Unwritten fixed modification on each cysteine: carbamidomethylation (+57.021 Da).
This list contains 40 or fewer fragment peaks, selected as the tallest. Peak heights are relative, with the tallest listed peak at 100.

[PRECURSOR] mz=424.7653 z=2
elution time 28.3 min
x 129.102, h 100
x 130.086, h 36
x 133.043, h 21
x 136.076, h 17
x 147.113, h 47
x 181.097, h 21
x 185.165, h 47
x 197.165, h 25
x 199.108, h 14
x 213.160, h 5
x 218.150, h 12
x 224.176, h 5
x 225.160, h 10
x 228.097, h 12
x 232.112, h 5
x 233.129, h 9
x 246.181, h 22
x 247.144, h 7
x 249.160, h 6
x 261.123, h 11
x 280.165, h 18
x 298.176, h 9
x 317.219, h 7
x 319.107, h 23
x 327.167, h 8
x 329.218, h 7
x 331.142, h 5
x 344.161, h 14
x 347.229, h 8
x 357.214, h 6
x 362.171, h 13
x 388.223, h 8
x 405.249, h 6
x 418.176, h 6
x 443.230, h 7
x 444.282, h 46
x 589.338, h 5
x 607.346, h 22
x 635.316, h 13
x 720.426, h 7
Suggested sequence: KIYPTVK
Confidence in the match: 99%
Formula: C41H69N9O10
Theoretical neutral mass: 847.5167 Da
Explained intensity: 60%
Cleavages seen: 6 of 6
Order not shown by the fragments: none
Ion assignments:
129.102: y1-H2O
130.086: y1-NH3
136.076: imm. Y
147.113: y1
224.176: b2-H2O
225.160: b2-NH3
246.181: y2
280.165: internal-PTV-H2O
298.176: internal-PTV
329.218: y3-H2O
344.161: internal-YPT-H2O
347.229: y3
362.171: internal-YPT
388.223: b3-NH3
405.249: b3
444.282: y4
589.338: y5-H2O
607.346: y5
720.426: y6

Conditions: Protein cleavage by trypsin. The mass spectrometer used for acquisition was Q Exactive.